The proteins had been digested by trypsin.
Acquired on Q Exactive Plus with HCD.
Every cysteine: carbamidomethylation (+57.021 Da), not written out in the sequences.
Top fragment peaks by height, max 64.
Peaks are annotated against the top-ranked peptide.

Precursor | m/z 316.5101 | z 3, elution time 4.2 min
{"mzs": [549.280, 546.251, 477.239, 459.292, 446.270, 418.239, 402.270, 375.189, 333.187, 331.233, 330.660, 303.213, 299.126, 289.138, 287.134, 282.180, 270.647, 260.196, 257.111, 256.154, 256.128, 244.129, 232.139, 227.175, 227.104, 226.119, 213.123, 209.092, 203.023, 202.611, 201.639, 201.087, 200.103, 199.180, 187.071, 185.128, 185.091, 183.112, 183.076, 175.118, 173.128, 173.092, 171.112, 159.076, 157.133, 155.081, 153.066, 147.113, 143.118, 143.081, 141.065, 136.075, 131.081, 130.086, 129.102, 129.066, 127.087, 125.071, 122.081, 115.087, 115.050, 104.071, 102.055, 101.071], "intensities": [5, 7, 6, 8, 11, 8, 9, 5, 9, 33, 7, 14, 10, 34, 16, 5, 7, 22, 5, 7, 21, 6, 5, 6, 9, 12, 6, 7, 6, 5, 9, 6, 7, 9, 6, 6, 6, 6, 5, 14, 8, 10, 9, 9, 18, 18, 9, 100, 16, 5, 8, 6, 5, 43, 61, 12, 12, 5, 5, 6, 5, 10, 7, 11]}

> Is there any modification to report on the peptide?
No, there is none to report.

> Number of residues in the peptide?
The peptide is 10 residues long.

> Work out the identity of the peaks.
129.102: y1-H2O; 130.086: y1-NH3; 147.113: y1; 200.103: internal-GAA; 201.639: y4^2; 226.119: b2-H2O; 227.104: b2-NH3; 244.129: b2; 260.196: y2; 287.134: internal-TGGA; 331.233: y3; 402.270: y4; 459.292: y5; 546.251: b6

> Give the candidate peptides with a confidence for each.
DKSTGGAAIK (confident, 99%)